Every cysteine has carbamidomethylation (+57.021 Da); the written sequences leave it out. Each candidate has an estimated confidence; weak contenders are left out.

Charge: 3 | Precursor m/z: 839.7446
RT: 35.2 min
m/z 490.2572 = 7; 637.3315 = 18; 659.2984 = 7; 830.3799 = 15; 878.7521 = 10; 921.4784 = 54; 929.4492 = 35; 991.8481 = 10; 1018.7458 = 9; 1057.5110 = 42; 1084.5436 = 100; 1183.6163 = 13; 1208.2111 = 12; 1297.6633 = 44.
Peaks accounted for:
y4	490.2572
y5	637.3315
b13-NH3++	659.2984
b9	830.3799
y8	921.4784
b10	929.4492
b11	1057.5110
y9	1084.5436
y10	1183.6163
y11	1297.6633
Suggested sequence: GVATHGGSYVQYNVYGNLFEVSR
Estimated probability: 90%
Modifications: none; Formula: C113H165N31O35; Error: +1.4 ppm; Backbone bonds with an ion: 9 of 22; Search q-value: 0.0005; Precursor neutral mass: 2516.212 Da; Residues whose order the peaks leave open: G1-Y9, G16-L18, E20-R23

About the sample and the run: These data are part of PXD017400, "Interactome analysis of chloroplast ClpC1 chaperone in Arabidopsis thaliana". Organism(s): Arabidopsis thaliana. Proteolytic enzyme: trypsin. Run on Q Exactive.